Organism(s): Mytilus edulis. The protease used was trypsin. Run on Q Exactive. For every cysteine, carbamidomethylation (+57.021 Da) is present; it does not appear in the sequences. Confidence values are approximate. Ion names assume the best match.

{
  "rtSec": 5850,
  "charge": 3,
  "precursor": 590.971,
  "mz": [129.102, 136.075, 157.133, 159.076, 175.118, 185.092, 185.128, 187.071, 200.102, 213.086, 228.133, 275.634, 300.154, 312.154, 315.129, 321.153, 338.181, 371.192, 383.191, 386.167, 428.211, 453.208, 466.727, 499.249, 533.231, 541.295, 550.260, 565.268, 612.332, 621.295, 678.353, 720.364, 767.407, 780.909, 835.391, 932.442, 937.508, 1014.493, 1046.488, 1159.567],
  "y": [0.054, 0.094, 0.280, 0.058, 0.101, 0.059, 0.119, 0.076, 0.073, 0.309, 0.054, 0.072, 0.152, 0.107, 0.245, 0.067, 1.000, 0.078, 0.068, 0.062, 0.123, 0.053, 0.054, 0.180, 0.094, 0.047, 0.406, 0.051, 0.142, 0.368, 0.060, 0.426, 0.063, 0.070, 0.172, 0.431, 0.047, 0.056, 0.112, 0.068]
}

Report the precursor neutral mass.
Neutral mass = 3 × (m/z − 1.00728) = 1769.891 Da.

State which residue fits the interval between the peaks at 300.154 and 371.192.
They sit 71.038 apart, and that matches alanine (A) (residue mass 71.037).

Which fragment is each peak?
y1 at 175.118; y2 at 338.181; y3 at 453.208; y4 at 550.260; y4^2 at 275.634; y5 at 621.295; y6 at 720.364; y7 at 835.391; y8 at 932.442; y8^2 at 466.727; y9 at 1046.488; y10 at 1159.567; b2 at 185.128; b3 at 300.154; b4 at 371.192; b5 at 499.249; b6 at 612.332; y2-NH3 at 321.153; y4-NH3 at 533.231; a2 at 157.133; DA-CO internal at 159.076; PD-CO internal at 185.092; DA internal at 187.071; AQ internal at 200.102; PD internal at 213.086; LN internal at 228.133; PDV internal at 312.154; DAQ internal at 315.129; PDVA internal at 383.191; IDAQ internal at 428.211; immonium Y at 136.075

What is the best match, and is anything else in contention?
AIDAQILNPDVAPDYR (firm, 99%)

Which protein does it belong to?
NADH dehydrogenase [ubiquinone] 1 beta subcomplex subunit 7 (MEDL_20828, A0A8S3REY0), residues 354 to 369; it is shared, with other genes numbering 1.

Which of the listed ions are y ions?
y1, y2, y3, y4, y5, y6, y7, y8, y9 and y10.

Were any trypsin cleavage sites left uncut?
Zero.